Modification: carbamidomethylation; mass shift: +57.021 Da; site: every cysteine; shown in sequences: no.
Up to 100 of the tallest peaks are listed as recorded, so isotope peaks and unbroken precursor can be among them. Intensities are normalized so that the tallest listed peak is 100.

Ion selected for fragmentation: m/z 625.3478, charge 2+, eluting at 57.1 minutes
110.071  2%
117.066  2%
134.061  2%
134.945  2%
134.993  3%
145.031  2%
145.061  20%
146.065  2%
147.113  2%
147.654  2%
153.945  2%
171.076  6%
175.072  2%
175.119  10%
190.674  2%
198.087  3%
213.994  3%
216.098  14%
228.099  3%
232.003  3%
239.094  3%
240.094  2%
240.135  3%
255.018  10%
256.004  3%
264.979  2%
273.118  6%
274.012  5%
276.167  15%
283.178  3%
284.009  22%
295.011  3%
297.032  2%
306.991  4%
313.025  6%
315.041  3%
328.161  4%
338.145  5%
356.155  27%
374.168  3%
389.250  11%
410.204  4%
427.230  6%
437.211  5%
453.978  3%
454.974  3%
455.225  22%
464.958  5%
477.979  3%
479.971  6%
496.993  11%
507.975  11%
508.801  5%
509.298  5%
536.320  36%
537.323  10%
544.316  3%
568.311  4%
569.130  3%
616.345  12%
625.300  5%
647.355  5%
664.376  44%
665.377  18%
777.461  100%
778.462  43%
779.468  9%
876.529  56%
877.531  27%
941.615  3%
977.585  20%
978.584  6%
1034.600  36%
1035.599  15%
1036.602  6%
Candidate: SGAGTVLQFLTR (high, 99%)
Modifications: none | Calculated monoisotopic mass: 1248.6826 Da | Precursor mass error: -1.3 ppm | Bonds covered: 10 of 11 | From protein: Voltage-dependent calcium channel beta subunit-associated regulatory protein (CBARP, Q8N350) | Protein positions: 282-293 | Species: Homo sapiens
Explained peaks: {"777.461": "y6", "876.529": "y7", "664.376": "y5", "778.462": "y6 isotope", "536.320": "y4", "1034.600": "y9", "356.155": "b5-H2O", "877.531": "y7 isotope", "455.225": "b6-H2O", "145.061": "b2", "977.585": "y8", "665.377": "y5 isotope", "1035.599": "y9 isotope", "276.167": "y2", "216.098": "b3", "616.345": "p-H2O 2+", "389.250": "y3", "537.323": "y4 isotope", "175.119": "y1", "779.468": "y6 2nd isotope", "1036.602": "y9 2nd isotope", "978.584": "y8 isotope", "273.118": "b4", "647.355": "y5-NH3", "509.298": "y9-H2O 2+ isotope", "508.801": "y9-H2O 2+", "568.311": "b7-H2O", "544.316": "y10-H2O 2+", "374.168": "b5", "198.087": "b3-H2O", "117.066": "a2", "146.065": "b2 isotope"}

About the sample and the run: This one is from Homo sapiens. Fragmentation = HCD.